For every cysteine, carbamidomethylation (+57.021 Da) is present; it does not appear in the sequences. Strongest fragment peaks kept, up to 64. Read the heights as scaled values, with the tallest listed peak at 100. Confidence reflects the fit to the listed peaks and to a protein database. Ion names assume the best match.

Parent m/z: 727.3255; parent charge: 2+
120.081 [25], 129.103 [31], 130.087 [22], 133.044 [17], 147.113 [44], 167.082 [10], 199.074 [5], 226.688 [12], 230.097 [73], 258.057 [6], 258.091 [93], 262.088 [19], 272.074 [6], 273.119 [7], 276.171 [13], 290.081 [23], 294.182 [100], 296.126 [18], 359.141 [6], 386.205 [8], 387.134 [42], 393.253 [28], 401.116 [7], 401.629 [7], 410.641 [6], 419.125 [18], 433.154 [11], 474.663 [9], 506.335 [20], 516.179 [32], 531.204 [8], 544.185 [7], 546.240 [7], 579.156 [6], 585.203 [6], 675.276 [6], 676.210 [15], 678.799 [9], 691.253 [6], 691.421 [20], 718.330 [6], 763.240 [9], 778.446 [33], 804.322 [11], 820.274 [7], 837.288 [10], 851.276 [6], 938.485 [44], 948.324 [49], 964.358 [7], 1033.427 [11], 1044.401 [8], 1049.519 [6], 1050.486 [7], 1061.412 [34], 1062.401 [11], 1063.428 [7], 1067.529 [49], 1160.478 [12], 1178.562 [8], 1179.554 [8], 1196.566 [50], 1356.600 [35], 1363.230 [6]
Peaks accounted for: immonium F at 120.081 | y1-18 at 129.103 | y1-17 at 130.087 | immonium C(cam) at 133.044 | y1 at 147.113 | a2 at 230.097 | b2 at 258.091 | internal CE-28 at 262.088 | internal CE-18 at 272.074 | internal SGQ at 273.119 | y2-18 at 276.171 | internal CE at 290.081 | y2 at 294.182 | a3 at 359.141 | internal SGQL at 386.205 | b3 at 387.134 | y3 at 393.253 | internal CEE-18 at 401.116 | internal CEE at 419.125 | internal CSGQ at 433.154 | y4 at 506.335 | b4 at 516.179 | internal CEEC at 579.156 | b5 at 676.210 | y11^2 at 678.799 | y6 at 691.421 | prec-18^2 at 718.330 | b6 at 763.240 | y7 at 778.446 | b7 at 820.274 | y8 at 938.485 | b8 at 948.324 | y9-18 at 1049.519 | y9-17 at 1050.486 | b9 at 1061.412 | y9 at 1067.529 | b10 at 1160.478 | y10-18 at 1178.562 | y10-17 at 1179.554 | y10 at 1196.566 | y11 at 1356.600
Top hit: PCEECSGQLVFK
Match confidence: 0.99
Modifications: only the fixed ones; Molecular formula: C61H96N16O21S2; Calculated mass: 1452.6377 Da; Error: -0.9 ppm; Bond coverage: 11 of 11; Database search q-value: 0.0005; Species: Homo sapiens; Precursor neutral mass: 1452.636 Da; Specificity: one end was not made by the enzyme

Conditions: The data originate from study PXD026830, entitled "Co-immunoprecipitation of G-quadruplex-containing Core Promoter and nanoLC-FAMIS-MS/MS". Sampled organism(s): Homo sapiens. The study asks how G-quadruplex structures in core promoter DNA influence transcription by identifying nuclear proteins that bind a biotin-labeled G4-forming core promoter DNA. Pull-downs with HEK293T nuclear extract were done with or without the G4-stabilizing ligand TMPyP4 (20 µM). The sample: strain: HEK293T; material: nuclear extract; extract: pull-down with biotinylated G4-containing core promoter DNA; treatment: vehicle (DMSO). Cleavage enzyme: trypsin. The spectra come from Orbitrap Exploris 480, and fragmentation was by HCD.